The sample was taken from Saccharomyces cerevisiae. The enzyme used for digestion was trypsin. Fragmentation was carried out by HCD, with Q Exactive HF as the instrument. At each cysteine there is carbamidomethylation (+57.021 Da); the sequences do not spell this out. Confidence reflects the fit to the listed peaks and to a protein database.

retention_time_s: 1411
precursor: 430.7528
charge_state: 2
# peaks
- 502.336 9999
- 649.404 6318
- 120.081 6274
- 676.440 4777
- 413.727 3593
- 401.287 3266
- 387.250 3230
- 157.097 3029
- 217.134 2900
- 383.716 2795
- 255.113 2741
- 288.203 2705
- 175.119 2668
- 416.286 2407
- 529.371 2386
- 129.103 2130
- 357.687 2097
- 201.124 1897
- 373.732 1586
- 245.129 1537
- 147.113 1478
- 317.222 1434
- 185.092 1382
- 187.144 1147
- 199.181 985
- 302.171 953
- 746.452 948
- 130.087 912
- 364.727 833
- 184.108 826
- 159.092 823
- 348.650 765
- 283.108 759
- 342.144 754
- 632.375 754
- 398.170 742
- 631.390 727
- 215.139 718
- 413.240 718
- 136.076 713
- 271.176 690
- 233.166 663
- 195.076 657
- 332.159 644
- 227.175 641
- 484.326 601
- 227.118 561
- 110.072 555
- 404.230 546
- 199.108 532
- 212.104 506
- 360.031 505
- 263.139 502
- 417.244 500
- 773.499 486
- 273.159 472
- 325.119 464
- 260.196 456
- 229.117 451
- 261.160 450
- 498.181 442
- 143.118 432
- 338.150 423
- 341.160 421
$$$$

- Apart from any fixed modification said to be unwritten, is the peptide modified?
  Negative.

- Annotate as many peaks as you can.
  y1 +R	175.119
y2 +I	288.203
y3 +L	401.287
y4 +T	502.336
y5 +F	649.404
y6 +P	746.452
y6²⁺	373.732
b2 +NP	212.104
y2-NH3	271.176
y4-H2O	484.326
y5-H2O	631.390
y5-NH3	632.375
y6-H2O²⁺	364.727
b2-NH3	195.076
b3-H2O	341.160
b3-NH3	342.144
a2	184.108
TL-CO internal	187.144
LI-CO internal	199.181
TL internal	215.139
PF-CO internal	217.134
LI internal	227.175
PF internal	245.129
immonium F	120.081

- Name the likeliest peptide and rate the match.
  {"NPFTLIR": "99%"}